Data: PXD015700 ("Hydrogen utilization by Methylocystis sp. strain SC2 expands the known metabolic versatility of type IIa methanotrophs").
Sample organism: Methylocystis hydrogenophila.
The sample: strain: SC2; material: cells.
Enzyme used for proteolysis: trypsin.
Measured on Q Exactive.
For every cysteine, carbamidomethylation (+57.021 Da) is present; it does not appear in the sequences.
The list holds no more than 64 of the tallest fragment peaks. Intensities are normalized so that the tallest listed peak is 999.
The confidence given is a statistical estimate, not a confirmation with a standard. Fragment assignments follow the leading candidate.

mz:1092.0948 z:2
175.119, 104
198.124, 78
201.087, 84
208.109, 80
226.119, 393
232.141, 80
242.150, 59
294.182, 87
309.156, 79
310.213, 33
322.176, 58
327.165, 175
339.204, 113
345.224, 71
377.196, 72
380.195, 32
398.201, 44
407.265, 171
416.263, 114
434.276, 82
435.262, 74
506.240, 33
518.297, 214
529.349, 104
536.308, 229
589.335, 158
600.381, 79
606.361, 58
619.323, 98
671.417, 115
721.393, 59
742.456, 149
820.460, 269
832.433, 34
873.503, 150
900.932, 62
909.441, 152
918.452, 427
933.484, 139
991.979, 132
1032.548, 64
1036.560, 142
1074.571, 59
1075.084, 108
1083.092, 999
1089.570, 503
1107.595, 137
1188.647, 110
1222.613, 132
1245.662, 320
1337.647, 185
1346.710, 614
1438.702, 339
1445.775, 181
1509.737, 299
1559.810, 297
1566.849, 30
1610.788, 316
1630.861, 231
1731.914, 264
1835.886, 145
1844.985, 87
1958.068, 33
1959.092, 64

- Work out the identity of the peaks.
  175.119 = y1 | 198.124 = a2 | 201.087 = EA internal | 208.109 = b2-H2O | 226.119 = b2 | 322.176 = b3-NH3 | 339.204 = b3 | 377.196 = y3 | 434.276 = b4-H2O | 435.262 = b4-NH3 | 506.240 = y4 | 536.308 = b5-NH3 | 606.361 = b6-H2O | 619.323 = y5 | 721.393 = b7-NH3 | 820.460 = b8-NH3 | 832.433 = y7 | 933.484 = y8 | 1032.548 = y9 | 1083.092 = parent-H2O++ | 1089.570 = y10 | 1188.647 = y11 | 1245.662 = y12 | 1346.710 = y13 | 1445.775 = y14 | 1559.810 = y15 | 1630.861 = y16 | 1731.914 = y17 | 1844.985 = y18 | 1958.068 = y19

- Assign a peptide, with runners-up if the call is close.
  QPILTANVTGVGVTNVLEAMR (prob. 99%)

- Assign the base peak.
  m/z 1083.092 is assigned as parent-H2O++, that is, the whole peptide after loss of water.

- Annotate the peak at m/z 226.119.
  m/z 226.119 is due to b2, that is, the first 2 residues (QP), charge 1+.

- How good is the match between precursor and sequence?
  The calculated m/z equals 1092.0963; accordingly, the error equals -1.3 ppm.

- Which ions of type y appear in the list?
  y1, y3, y4, y5, y7, y8, y9, y10, y11, y12, y13, y14, y15, y16, y17, y18 and y19.